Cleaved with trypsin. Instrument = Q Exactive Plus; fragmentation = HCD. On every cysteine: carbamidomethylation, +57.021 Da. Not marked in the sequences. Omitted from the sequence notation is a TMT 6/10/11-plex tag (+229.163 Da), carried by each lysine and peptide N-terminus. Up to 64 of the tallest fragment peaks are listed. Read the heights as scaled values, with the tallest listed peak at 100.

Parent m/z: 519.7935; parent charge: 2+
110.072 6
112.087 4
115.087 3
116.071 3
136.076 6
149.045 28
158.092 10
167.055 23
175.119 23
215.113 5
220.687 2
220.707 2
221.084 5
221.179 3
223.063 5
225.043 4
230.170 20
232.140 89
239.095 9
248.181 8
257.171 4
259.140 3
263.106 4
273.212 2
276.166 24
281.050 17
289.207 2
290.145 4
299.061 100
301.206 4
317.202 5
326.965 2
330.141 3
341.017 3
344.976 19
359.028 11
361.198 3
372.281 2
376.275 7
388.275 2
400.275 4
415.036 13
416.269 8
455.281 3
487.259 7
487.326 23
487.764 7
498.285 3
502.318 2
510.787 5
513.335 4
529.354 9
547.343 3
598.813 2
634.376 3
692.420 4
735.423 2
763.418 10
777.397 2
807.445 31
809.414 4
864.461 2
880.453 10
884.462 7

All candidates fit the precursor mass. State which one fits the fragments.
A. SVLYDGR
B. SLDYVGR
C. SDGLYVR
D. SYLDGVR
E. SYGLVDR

A, namely SVLYDGR. b and y ions that find a matching peak: 8 for A, 5 for B, 3 for C, 3 for D and 4 for E.

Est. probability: 99%
Peaks accounted for:
112.087,immonium R-NH3
136.076,immonium Y
158.092,y1-NH3
175.119,y1
215.113,y2-NH3
230.170,intact tag
232.140,y2
289.207,a1
317.202,b1
330.141,y3-NH3
388.275,a2
416.269,b2
510.787,p-H2O²⁺
529.354,b3
692.420,b4
807.445,b5
864.461,b6